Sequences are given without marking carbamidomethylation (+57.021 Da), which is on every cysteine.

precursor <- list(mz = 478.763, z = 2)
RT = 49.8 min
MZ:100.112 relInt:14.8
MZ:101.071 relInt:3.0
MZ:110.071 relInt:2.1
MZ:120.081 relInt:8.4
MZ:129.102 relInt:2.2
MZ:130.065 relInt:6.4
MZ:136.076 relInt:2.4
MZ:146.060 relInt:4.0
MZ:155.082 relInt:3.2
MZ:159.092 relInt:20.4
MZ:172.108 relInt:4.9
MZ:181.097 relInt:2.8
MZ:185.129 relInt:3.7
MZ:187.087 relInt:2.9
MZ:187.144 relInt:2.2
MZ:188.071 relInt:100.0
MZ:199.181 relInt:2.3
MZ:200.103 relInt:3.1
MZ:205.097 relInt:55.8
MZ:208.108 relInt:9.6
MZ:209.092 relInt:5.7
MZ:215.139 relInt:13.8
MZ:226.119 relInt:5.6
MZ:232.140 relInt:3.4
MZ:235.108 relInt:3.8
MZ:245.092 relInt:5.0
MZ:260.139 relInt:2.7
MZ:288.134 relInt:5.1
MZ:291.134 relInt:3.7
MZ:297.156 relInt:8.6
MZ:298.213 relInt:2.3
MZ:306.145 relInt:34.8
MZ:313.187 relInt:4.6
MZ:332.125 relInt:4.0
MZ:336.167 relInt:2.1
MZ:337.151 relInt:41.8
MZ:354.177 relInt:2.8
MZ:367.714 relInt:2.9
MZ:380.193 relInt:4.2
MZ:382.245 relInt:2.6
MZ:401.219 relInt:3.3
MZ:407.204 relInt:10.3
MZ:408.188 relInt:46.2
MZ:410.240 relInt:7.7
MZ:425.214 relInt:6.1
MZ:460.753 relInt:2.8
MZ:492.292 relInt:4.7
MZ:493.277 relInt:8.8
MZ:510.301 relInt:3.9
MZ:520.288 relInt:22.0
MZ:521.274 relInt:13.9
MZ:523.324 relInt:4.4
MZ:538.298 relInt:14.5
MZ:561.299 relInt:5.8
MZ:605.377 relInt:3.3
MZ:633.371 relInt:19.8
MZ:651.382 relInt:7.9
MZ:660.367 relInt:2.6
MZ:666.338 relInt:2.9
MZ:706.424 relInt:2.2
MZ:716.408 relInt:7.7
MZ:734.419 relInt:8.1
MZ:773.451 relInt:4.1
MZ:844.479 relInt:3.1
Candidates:
1) QPQAIITW: 0.99
Modifications: none; Elemental formula: C45H69N11O12; Theoretical neutral mass: 955.5127 Da; Intensity explained: 64%; Backbone bonds with an ion: 6 of 7; From protein: Basement membrane-specific heparan sulfate proteoglycan core protein (HSPG2, P98160); Neutral mass: 955.511 Da; Termini: one end was not made by the enzyme; Order not shown by the fragments: Q1-P2
Explained peaks:
MZ:100.112 relInt:14.8 annotation:n/a
MZ:101.071 relInt:3.0 annotation:a1
MZ:110.071 relInt:2.1 annotation:n/a
MZ:120.081 relInt:8.4 annotation:n/a
MZ:129.102 relInt:2.2 annotation:n/a
MZ:130.065 relInt:6.4 annotation:n/a
MZ:136.076 relInt:2.4 annotation:n/a
MZ:146.060 relInt:4.0 annotation:n/a
MZ:155.082 relInt:3.2 annotation:n/a
MZ:159.092 relInt:20.4 annotation:Imm-W
MZ:172.108 relInt:4.9 annotation:int QA-CO
MZ:181.097 relInt:2.8 annotation:n/a
MZ:185.129 relInt:3.7 annotation:int AI
MZ:187.087 relInt:2.9 annotation:y1-H2O
MZ:187.144 relInt:2.2 annotation:int IT-CO
MZ:188.071 relInt:100.0 annotation:n/a
MZ:199.181 relInt:2.3 annotation:n/a
MZ:200.103 relInt:3.1 annotation:int QA
MZ:205.097 relInt:55.8 annotation:y1
MZ:208.108 relInt:9.6 annotation:b2-H2O
MZ:209.092 relInt:5.7 annotation:b2-NH3
MZ:215.139 relInt:13.8 annotation:int IT
MZ:226.119 relInt:5.6 annotation:b2
MZ:232.140 relInt:3.4 annotation:n/a
MZ:235.108 relInt:3.8 annotation:n/a
MZ:245.092 relInt:5.0 annotation:n/a
MZ:260.139 relInt:2.7 annotation:n/a
MZ:288.134 relInt:5.1 annotation:y2-H2O
MZ:291.134 relInt:3.7 annotation:n/a
MZ:297.156 relInt:8.6 annotation:int PQA
MZ:298.213 relInt:2.3 annotation:int AII
MZ:306.145 relInt:34.8 annotation:y2
MZ:313.187 relInt:4.6 annotation:int QAI
MZ:332.125 relInt:4.0 annotation:n/a
MZ:336.167 relInt:2.1 annotation:b3-H2O
MZ:337.151 relInt:41.8 annotation:b3-NH3
MZ:354.177 relInt:2.8 annotation:b3
MZ:367.714 relInt:2.9 annotation:n/a
MZ:380.193 relInt:4.2 annotation:n/a
MZ:382.245 relInt:2.6 annotation:n/a
MZ:401.219 relInt:3.3 annotation:y3-H2O
MZ:407.204 relInt:10.3 annotation:b4-H2O
MZ:408.188 relInt:46.2 annotation:b4-NH3
MZ:410.240 relInt:7.7 annotation:int PQAI
MZ:425.214 relInt:6.1 annotation:b4
MZ:460.753 relInt:2.8 annotation:n/a
MZ:492.292 relInt:4.7 annotation:n/a
MZ:493.277 relInt:8.8 annotation:n/a
MZ:510.301 relInt:3.9 annotation:a5
MZ:520.288 relInt:22.0 annotation:b5-H2O
MZ:521.274 relInt:13.9 annotation:b5-NH3
MZ:523.324 relInt:4.4 annotation:int PQAII
MZ:538.298 relInt:14.5 annotation:b5
MZ:561.299 relInt:5.8 annotation:n/a
MZ:605.377 relInt:3.3 annotation:n/a
MZ:633.371 relInt:19.8 annotation:b6-H2O
MZ:651.382 relInt:7.9 annotation:b6
MZ:660.367 relInt:2.6 annotation:n/a
MZ:666.338 relInt:2.9 annotation:n/a
MZ:706.424 relInt:2.2 annotation:n/a
MZ:716.408 relInt:7.7 annotation:n/a
MZ:734.419 relInt:8.1 annotation:b7-H2O
MZ:773.451 relInt:4.1 annotation:n/a
MZ:844.479 relInt:3.1 annotation:n/a

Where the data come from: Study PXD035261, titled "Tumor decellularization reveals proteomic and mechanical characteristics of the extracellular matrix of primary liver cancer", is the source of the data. The sample analysed here came from Homo sapiens. Protease used: trypsin. Mass spectrometer: Orbitrap Fusion Lumos. Fragmentation method: HCD.